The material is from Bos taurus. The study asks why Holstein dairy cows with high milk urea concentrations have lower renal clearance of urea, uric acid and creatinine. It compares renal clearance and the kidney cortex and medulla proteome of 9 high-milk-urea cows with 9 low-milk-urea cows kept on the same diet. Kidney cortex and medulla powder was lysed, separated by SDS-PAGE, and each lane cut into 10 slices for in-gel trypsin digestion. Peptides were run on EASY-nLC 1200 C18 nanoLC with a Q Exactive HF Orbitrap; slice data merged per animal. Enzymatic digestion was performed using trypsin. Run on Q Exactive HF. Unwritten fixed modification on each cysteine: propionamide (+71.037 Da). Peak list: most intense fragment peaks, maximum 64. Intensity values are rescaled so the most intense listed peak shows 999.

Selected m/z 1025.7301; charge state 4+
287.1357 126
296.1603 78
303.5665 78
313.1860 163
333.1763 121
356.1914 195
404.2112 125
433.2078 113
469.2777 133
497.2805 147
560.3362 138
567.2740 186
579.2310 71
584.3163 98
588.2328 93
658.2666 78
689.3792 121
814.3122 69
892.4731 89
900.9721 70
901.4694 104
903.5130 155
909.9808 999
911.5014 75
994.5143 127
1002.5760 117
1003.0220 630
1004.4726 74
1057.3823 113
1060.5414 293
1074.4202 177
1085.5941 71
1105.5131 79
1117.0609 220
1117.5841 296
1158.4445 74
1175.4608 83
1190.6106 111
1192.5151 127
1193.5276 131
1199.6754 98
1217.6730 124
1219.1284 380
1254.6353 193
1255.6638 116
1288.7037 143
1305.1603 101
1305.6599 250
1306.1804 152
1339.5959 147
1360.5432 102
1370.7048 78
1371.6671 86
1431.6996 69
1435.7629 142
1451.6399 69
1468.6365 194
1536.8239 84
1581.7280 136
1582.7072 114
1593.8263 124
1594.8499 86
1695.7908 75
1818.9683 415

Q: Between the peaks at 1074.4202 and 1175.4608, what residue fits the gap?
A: Gap of 101.0406 observed, consistent with residue mass 101.0477 for threonine (T).

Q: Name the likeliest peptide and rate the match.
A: QAIDDDCNQTGQMTAGFLDWPQGTFASQVTLEGDKIK, probability 0.99

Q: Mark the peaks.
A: 287.1357 -> int QTG, 296.1603 -> b3-NH3, 313.1860 -> b3, 433.2078 -> int GFLD, 560.3362 -> y5, 658.2666 -> b6, 689.3792 -> y6, 814.3122 -> b7-H2O, 900.9721 -> y17-H2O++, 901.4694 -> y17-NH3++, 903.5130 -> y8, 909.9808 -> y17++, 994.5143 -> y18-NH3++, 1002.5760 -> y9, 1003.0220 -> y18++, 1057.3823 -> b9-NH3, 1060.5414 -> y19++, 1074.4202 -> b9, 1117.0609 -> y20++, 1158.4445 -> b10-NH3, 1175.4608 -> b10, 1190.6106 -> y21++, 1199.6754 -> y11-H2O, 1217.6730 -> y11, 1219.1284 -> y22++, 1254.6353 -> y23++, 1288.7037 -> y12, 1305.1603 -> y24++, 1305.6599 -> y24++ 13C, 1360.5432 -> b12, 1370.7048 -> y25++, 1435.7629 -> y13, 1536.8239 -> y14, 1593.8263 -> y15, 1818.9683 -> y17

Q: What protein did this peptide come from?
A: Electron transfer flavoprotein subunit beta (ETFB, Q2TBV3), residues 125 to 161 (not unique: other genes encoding it, 1).

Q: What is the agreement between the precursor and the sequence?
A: theoretical_mz=1025.7308; error=-0.6 ppm.

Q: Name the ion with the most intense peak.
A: For m/z 909.9808, the assignment is y17++: the last 17 residues (PQGTFASQVTLEGDKIK), charge 2+.

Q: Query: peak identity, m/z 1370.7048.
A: m/z 1370.7048, ion y25++, the last 25 residues (MTAGFLDWPQGTFASQVTLEGDKIK), charge 2+.